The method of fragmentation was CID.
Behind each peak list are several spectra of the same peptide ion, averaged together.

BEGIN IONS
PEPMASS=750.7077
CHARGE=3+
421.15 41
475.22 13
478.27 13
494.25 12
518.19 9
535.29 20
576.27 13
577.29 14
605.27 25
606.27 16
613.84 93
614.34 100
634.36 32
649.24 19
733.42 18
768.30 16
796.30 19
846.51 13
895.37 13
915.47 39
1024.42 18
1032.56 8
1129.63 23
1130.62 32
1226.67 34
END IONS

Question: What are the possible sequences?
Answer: {"M(+15.99)SWPMFVEPPGELVVGPHPK": "high"}

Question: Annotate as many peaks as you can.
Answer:
421.15,b3
475.22,internal PMFV
478.27,y4
494.25,internal PPGEL
518.19,b4
535.29,y5
613.84,y12²⁺
614.34,y12²⁺ isotope
634.36,y6
649.24,b5
733.42,y7
768.30,a6
796.30,b6
846.51,y8
895.37,b7
915.47,y17²⁺
1024.42,b8
1032.56,y10
1129.63,y11
1130.62,y11 isotope
1226.67,y12

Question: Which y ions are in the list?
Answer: y4, y5, y6, y7, y8, y10, y11, y12 and y17.

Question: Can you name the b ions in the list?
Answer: b3, b4, b5, b6, b7 and b8.

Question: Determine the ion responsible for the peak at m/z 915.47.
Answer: m/z: 915.47 | Ion: y17²⁺ | Description: the last 17 residues (PMFVEPPGELVVGPHPK), charge 2+